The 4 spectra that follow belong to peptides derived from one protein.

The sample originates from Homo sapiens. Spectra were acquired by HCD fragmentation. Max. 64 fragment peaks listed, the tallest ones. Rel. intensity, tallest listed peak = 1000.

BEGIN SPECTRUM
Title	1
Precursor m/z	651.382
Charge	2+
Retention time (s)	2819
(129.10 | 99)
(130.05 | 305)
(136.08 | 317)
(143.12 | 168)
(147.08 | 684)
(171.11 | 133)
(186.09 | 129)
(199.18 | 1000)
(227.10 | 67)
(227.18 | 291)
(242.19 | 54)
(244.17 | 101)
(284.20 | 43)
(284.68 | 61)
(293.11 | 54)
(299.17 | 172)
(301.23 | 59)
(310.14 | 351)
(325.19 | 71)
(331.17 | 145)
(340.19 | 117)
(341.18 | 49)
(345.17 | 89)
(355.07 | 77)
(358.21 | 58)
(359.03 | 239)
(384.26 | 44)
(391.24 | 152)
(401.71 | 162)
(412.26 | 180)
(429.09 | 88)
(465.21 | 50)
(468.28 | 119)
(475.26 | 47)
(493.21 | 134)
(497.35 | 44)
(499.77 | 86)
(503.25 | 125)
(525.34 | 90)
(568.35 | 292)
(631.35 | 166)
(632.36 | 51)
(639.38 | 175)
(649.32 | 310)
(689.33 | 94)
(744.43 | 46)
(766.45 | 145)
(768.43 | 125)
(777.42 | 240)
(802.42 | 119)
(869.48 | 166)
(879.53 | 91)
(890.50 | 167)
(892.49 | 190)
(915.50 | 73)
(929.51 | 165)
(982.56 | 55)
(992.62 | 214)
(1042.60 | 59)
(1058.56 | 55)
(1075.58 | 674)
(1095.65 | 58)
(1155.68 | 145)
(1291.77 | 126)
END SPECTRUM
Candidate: LIGQIKPELYQ
Match confidence: firm
Ions assigned: 199.18 = a2+, 147.08 = y1+, 1075.58 = y9+, 310.14 = y2+, 136.08 = imm(Y), 649.32 = y5+, 130.05 = y1-NH3+, 227.18 = b2+, 777.42 = y6+, 992.62 = b9+, 412.26 = b4+, 299.17 = int. IGQ, 143.12 = int. IG-CO, 890.50 = y7+, 1155.68 = b10+, 171.11 = int. IG, 186.09 = int. GQ, 503.25 = int. PELY, 468.28 = int. IKPE, 340.19 = int. PEL, 879.53 = b8+, 525.34 = b5+, 227.10 = int. PE, 1058.56 = y9-NH3+, 293.11 = y2-NH3+, 242.19 = int. IK, 497.35 = a5+, 384.26 = a4+, 284.20 = b3+

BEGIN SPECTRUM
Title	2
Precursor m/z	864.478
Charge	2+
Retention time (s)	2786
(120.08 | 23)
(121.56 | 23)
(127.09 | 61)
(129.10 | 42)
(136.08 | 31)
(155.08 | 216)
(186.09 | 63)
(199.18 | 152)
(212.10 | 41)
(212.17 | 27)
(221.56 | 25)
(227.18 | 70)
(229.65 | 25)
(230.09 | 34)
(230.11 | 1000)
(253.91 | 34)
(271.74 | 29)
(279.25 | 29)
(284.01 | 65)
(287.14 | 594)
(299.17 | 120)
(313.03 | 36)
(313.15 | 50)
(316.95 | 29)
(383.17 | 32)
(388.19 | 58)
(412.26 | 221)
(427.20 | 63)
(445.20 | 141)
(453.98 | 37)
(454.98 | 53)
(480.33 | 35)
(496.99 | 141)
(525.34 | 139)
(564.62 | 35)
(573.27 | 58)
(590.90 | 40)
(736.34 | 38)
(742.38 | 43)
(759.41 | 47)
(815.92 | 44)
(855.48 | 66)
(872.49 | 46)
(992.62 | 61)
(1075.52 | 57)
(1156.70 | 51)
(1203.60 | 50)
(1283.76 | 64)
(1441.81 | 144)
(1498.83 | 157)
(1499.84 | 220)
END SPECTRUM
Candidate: LIGQIKPELYQGTGPGG
Match confidence: firm
Ions assigned: 230.11 = y3+, 287.14 = y4+, 412.26 = b4+, 155.08 = int. GP, 1498.83 = b14+, 199.18 = a2+, 1441.81 = b13+, 445.20 = y6+, 525.34 = b5+, 299.17 = int. IGQ, 227.18 = b2+, 855.48 = precursor-H2O++, 1283.76 = b11+, 186.09 = int. GQ, 427.20 = y6-H2O+, 127.09 = int. GP-CO, 992.62 = b9+, 388.19 = y5+, 573.27 = y7+, 1075.52 = y11+, 1203.60 = y12+, 313.15 = int. GTGP, 742.38 = y15-H2O++, 212.10 = y3-H2O+, 736.34 = y8+, 136.08 = imm(Y)

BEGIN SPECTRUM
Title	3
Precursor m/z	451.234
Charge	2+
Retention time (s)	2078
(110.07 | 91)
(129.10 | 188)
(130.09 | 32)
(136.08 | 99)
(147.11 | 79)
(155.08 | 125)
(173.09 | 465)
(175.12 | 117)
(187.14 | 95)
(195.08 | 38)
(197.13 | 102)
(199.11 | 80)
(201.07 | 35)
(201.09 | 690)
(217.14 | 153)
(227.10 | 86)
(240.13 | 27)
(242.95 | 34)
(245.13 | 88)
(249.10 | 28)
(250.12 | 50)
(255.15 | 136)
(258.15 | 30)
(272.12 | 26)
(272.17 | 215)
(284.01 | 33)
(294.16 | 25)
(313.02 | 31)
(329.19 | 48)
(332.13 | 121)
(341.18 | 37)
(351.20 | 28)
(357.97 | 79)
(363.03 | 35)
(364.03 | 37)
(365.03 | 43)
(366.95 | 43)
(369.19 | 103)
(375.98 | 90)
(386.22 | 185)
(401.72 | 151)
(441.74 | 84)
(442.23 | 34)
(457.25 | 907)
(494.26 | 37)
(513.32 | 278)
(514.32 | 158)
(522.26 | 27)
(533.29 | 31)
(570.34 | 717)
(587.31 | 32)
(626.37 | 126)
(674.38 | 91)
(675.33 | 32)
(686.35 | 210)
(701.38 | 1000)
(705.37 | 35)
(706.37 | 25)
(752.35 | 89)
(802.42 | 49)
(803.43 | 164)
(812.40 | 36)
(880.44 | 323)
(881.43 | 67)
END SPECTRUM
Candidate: AEMLANPR
Match confidence: firm
Ions assigned: 701.38 = y6+, 457.25 = y4+, 570.34 = y5+, 201.09 = b2+, 173.09 = a2+, 272.17 = y2+, 386.22 = y3+, 217.14 = int. ML-CO, 255.15 = y2-NH3+, 332.13 = b3+, 175.12 = y1+, 369.19 = y3-NH3+, 245.13 = int. ML, 351.20 = y6++

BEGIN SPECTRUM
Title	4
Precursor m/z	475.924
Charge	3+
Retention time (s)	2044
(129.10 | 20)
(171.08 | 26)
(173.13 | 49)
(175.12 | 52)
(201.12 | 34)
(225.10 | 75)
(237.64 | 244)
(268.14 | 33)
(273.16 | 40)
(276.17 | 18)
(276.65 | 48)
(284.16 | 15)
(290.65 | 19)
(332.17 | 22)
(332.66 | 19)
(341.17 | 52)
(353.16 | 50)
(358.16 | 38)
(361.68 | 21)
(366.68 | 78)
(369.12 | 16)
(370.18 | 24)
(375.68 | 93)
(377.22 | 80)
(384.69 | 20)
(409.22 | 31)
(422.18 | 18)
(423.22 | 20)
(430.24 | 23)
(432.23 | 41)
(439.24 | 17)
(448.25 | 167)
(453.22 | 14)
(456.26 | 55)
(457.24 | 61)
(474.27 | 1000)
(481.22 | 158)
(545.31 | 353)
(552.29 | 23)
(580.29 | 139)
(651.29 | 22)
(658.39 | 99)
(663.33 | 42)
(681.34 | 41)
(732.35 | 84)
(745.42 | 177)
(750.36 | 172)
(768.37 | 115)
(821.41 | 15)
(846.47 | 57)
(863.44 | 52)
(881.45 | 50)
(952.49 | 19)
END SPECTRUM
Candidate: SHQQVTSLAPTTR
Match confidence: firm
Ions assigned: 474.27 = y4+, 545.31 = y5+, 237.64 = y4++, 745.42 = y7+, 750.36 = b7-H2O+, 481.22 = b4+, 580.29 = b5+, 768.37 = b7+, 658.39 = y6+, 375.68 = b7-H2O++, 377.22 = y3+, 225.10 = b2+, 457.24 = y4-NH3+, 846.47 = y8+, 456.26 = y4-H2O+, 175.12 = y1+, 863.44 = b8-H2O+, 341.17 = b6++, 353.16 = b3+, 881.45 = b8+, 173.13 = int. VT-CO, 663.33 = b6-H2O+, 681.34 = b6+, 432.23 = b8-H2O++, 273.16 = y5++, 201.12 = int. VT, 552.29 = a5+, 332.17 = b6-H2O++, 384.69 = b7++, 290.65 = b5++, 952.49 = b9+, 332.66 = b6-NH3++, 276.17 = y2+, 453.22 = a4+

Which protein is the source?
Synaptotagmin-3 (SYT3, Q9BQG1).

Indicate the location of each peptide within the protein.
SHQQVTSLAPTTR (213-225), LIGQIKPELYQ (266-276), LIGQIKPELYQGTGPGG (266-282), AEMLANPR (551-558).

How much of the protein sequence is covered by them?
38 of 590 residues; coverage 6%.